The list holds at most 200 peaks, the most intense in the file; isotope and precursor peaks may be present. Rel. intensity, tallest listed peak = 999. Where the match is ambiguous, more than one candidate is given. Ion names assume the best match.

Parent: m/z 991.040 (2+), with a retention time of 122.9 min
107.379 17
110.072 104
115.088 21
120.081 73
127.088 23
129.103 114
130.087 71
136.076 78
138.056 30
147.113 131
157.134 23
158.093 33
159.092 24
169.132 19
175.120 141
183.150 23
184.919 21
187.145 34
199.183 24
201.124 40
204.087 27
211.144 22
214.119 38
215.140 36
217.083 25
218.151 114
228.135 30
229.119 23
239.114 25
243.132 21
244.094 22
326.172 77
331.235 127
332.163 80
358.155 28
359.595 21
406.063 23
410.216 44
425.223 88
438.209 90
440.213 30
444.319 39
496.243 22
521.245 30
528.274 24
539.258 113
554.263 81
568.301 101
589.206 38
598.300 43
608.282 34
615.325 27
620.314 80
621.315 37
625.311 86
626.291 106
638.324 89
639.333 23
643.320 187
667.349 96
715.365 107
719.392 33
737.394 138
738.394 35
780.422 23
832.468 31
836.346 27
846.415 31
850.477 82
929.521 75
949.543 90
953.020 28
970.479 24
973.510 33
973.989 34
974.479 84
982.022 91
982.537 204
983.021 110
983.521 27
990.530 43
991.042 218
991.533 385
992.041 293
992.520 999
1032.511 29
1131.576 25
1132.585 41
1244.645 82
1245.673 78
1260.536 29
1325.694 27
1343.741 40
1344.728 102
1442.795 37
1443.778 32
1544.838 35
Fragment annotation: {"147.113": "y1 +K", "218.151": "y2 +A", "331.235": "y3 +L", "444.319": "y4 +I", "1032.511": "y9", "1131.576": "y10 +V", "1343.741": "y12 +VL", "1442.795": "y13 +V", "438.209": "b5", "539.258": "b6 +T", "638.324": "b7 +V", "737.394": "b8 +V", "850.477": "b9 +L", "949.543": "b10 +V", "129.103": "y1-18", "130.087": "y1-17", "201.124": "y2-17", "521.245": "b6-18", "620.314": "b7-18", "719.392": "b8-18", "832.468": "b9-18", "115.088": "a2", "410.216": "a5", "982.022": "p-18^2", "982.537": "p-17^2", "110.072": "imm H", "621.315": "b7-18 isotope", "639.333": "b7 isotope", "738.394": "b8 isotope"}
Top hit: AATGHTVVLVDQTEDILAK
Match probability: 0.99
Elemental formula: C86H145N23O30; Bond coverage: 10 of 18; Protein match: Hydroxyacyl-coenzyme A dehydrogenase, mitochondrial (HADH, Q16836); Protein positions: 47-65; Protein's organism: Homo sapiens; Measured neutral mass: 1980.065 Da

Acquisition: Taxonomy: Homo sapiens. Experimental condition: method: Q Exactive, LC-MS/MS. Peptide fragmentation: HCD.